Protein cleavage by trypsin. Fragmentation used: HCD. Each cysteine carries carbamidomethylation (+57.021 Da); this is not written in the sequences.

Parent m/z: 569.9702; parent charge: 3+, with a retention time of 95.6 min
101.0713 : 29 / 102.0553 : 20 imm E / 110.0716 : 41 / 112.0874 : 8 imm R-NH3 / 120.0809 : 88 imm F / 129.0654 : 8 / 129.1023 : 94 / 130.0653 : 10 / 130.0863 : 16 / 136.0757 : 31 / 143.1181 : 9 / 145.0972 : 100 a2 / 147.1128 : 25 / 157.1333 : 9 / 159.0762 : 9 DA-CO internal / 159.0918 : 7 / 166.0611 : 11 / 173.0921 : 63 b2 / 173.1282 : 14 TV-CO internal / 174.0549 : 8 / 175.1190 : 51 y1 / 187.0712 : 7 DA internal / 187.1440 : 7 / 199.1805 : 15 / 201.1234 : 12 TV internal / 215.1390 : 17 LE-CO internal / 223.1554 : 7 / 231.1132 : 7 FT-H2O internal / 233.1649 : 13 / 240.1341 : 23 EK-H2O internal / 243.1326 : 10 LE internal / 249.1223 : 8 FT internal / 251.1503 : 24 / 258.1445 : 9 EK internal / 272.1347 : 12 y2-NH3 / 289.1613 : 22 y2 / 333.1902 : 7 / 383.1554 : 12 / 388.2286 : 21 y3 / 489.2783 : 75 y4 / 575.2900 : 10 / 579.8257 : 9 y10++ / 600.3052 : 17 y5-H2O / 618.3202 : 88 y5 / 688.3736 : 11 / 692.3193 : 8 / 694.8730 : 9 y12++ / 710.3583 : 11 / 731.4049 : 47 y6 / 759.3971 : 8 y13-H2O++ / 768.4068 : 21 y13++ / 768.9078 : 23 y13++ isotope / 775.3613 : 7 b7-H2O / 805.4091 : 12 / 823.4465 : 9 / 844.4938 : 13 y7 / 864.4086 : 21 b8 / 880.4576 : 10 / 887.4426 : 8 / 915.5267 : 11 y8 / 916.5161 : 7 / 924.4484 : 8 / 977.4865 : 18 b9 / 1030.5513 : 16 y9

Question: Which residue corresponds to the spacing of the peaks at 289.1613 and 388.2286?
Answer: It works out to 99.0673, which fits valine (V) (residue mass 99.0684).

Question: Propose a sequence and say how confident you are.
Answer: TAFTEKDALLETVNR (prob. 99%)

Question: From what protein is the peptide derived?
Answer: GRIP and coiled-coil domain-containing protein 2 (GCC2, Q8IWJ2), residues 525 to 539.